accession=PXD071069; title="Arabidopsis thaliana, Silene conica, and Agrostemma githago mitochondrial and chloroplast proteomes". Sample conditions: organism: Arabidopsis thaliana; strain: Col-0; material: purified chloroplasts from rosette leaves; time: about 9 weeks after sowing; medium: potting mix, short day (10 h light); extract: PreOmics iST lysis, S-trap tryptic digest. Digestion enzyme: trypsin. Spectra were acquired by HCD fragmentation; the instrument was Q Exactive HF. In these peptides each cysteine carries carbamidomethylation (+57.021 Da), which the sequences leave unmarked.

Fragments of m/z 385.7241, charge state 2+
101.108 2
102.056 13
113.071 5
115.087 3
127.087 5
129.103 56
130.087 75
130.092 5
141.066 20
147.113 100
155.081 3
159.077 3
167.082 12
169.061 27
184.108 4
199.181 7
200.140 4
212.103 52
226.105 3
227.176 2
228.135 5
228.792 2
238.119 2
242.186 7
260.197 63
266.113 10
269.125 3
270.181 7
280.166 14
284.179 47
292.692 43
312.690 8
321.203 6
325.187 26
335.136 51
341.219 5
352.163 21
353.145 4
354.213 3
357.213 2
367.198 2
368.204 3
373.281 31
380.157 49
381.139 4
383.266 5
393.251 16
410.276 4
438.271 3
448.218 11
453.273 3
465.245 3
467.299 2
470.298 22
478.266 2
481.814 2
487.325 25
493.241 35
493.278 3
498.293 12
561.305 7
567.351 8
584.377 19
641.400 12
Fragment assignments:
147.11  y1
260.20  y2
373.28  y3
487.33  y4
584.38  y5
292.69  y5++
641.40  y6
321.20  y6++
129.10  y1-H2O
130.09  y1-NH3
242.19  y2-H2O
470.30  y4-NH3
567.35  y5-NH3
284.18  y5-NH3++
312.69  y6-NH3++
169.06  b2-H2O
266.11  b3-H2O
380.16  b4-H2O
381.14  b4-NH3
493.24  b5-H2O
102.06  a1
159.08  a2
127.09  internal-GP-CO
155.08  internal-GP
184.11  internal-PN-CO
199.18  internal-LL-CO
200.14  internal-NL-CO
212.10  internal-PN
227.18  internal-LL
228.14  internal-NL
269.13  internal-GPN
325.19  internal-PNL
341.22  internal-NLL
438.27  internal-PNLL
101.11  Imm-K
Best hit: EGPNLLK
P(correct): 99%
Mods: none | Chemical formula: C34H59N9O11 | Bonds covered: 6 of 6 | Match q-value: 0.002 | Observed mass: 769.434 Da